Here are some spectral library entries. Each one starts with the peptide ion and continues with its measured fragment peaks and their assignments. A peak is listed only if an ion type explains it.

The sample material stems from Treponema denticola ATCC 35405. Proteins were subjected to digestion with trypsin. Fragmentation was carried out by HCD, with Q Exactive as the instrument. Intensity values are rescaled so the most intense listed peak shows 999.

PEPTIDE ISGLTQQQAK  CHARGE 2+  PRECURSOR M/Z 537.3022
703.37 / 999 = y6
173.13 / 900 = a2
960.51 / 772 = y9
240.13 / 695 = b3-H2O
129.10 / 595 = y1-H2O
457.24 / 540 = y4-NH3
873.48 / 503 = y8
201.12 / 462 = b2
258.15 / 426 = b3
474.27 / 406 = y4
257.12 / 376 = int(QQ)
147.11 / 372 = y1
346.21 / 349 = y3
143.12 / 340 = int(GL-CO)
585.30 / 339 = y5-NH3
230.11 / 330 = int(TQ)
602.33 / 306 = y5
329.18 / 285 = y3-NH3
130.09 / 250 = y1-NH3
218.15 / 247 = y2
328.20 / 236 = y3-H2O
685.36 / 197 = y6-H2O
456.26 / 190 = y4-H2O
358.17 / 171 = int(TQQ)
183.11 / 163 = b2-H2O
171.11 / 163 = int(GL)
215.14 / 161 = int(LT)
798.45 / 159 = y7-H2O
686.35 / 131 = y6-NH3
359.19 / 122 = int(SGLT)
943.49 / 113 = y9-NH3
942.50 / 109 = y9-H2O
816.46 / 106 = y7
328.16 / 106 = int(QQA)
200.14 / 105 = y2-H2O
230.15 / 104 = a3
486.23 / 102 = int(TQQQ)
212.10 / 99 = int(TQ-H2O)
385.18 / 90 = int(QQQ)
197.13 / 88 = int(LT-H2O)
ID confidence: 99%

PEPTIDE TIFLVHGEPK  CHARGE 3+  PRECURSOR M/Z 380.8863
120.08 / 999 = Imm-F
187.14 / 871 = a2
244.17 / 357 = y2
233.17 / 325 = int(IF-CO)
324.13 / 233 = int(HGE)
129.10 / 166 = y1-H2O
306.12 / 163 = int(HGE-H2O)
261.16 / 159 = int(IF)
567.29 / 132 = y5
423.20 / 125 = int(VHGE)
237.13 / 116 = int(VH)
147.11 / 113 = y1
430.23 / 111 = y4
666.36 / 98 = y6
195.09 / 93 = int(HG)
226.16 / 86 = y2-H2O
130.09 / 72 = y1-NH3
355.20 / 56 = y3-H2O
215.14 / 54 = b2
294.16 / 44 = int(VHG)
779.44 / 31 = y7
350.22 / 27 = int(LVH)
227.14 / 22 = y2-NH3
333.68 / 17 = y6++
209.14 / 10 = int(VH-CO)
407.24 / 10 = int(LVHG)
ID confidence: 99%

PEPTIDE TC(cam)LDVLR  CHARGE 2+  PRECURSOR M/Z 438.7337
615.38 / 999 = y5
387.27 / 999 = y3
175.12 / 939 = y1
502.30 / 929 = y4
262.09 / 327 = b2
271.18 / 314 = y2-NH3
246.13 / 301 = int(C(cam)L-CO)
775.41 / 280 = y6
158.09 / 204 = y1-NH3
328.19 / 203 = int(LDV)
288.20 / 176 = y2
234.09 / 172 = a2
389.15 / 149 = int(C(cam)LD)
133.04 / 143 = Imm-C(cam)
215.10 / 126 = int(DV)
229.12 / 119 = int(LD)
485.27 / 93 = y4-NH3
201.12 / 91 = int(LD-CO)
185.16 / 80 = int(VL-CO)
187.11 / 69 = int(DV-CO)
213.16 / 61 = int(VL)
598.36 / 56 = y5-NH3
370.24 / 51 = y3-NH3
274.12 / 49 = int(C(cam)L)
ID confidence: 99%